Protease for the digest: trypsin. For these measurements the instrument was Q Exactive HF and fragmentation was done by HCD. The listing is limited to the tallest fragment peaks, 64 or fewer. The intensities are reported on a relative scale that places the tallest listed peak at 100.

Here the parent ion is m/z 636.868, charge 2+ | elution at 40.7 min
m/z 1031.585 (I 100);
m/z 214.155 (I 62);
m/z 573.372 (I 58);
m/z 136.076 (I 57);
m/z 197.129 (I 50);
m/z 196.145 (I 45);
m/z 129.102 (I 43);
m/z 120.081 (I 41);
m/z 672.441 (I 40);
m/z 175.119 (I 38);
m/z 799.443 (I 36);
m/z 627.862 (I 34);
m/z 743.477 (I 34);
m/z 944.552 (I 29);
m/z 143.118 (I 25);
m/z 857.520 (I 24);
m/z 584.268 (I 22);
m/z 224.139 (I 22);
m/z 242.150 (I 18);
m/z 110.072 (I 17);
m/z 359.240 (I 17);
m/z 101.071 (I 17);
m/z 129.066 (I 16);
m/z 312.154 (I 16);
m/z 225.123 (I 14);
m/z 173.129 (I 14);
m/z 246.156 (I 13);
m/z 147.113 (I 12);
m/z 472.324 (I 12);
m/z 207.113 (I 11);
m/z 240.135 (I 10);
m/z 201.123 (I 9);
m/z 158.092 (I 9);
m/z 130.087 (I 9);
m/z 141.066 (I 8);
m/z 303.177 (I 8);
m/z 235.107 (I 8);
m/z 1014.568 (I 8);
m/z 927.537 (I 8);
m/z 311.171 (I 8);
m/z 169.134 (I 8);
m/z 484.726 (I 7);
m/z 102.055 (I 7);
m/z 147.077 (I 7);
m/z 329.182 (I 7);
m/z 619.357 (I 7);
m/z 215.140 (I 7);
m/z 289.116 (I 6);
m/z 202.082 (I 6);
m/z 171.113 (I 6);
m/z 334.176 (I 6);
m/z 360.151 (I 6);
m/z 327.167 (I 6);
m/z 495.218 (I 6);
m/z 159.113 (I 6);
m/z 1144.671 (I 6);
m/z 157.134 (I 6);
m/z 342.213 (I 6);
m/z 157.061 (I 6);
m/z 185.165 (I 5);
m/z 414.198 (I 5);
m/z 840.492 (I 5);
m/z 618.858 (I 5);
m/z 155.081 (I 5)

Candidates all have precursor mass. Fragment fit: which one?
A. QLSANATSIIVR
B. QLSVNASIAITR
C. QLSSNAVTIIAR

Which one? C, QLSSNAVTIIAR. Count of matched b and y ions: 6 for A, 7 for B and 13 for C.

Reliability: secure
Interpreted peaks: 1031.585 is y10; 214.155 is a2; 573.372 is y5; 197.129 is internal TI-H2O; 672.441 is y6; 175.119 is y1; 627.862 is p-H2O++; 743.477 is y7; 944.552 is y9; 143.118 is internal AV-CO; 857.520 is y8; 584.268 is b6-NH3; 224.139 is b2-H2O; 242.150 is b2; 359.240 is y3; 101.071 is a1; 312.154 is b3-NH3; 225.123 is b2-NH3; 173.129 is internal LS-CO; 246.156 is y2; 472.324 is y4; 201.123 is internal LS; 158.092 is y1-NH3; 311.171 is b3-H2O; 329.182 is b3; 215.140 is internal TI; 289.116 is internal SSN; 202.082 is internal SN; 171.113 is internal AV; 360.151 is internal SSNA; 1144.671 is y11; 342.213 is y3-NH3; 840.492 is y8-NH3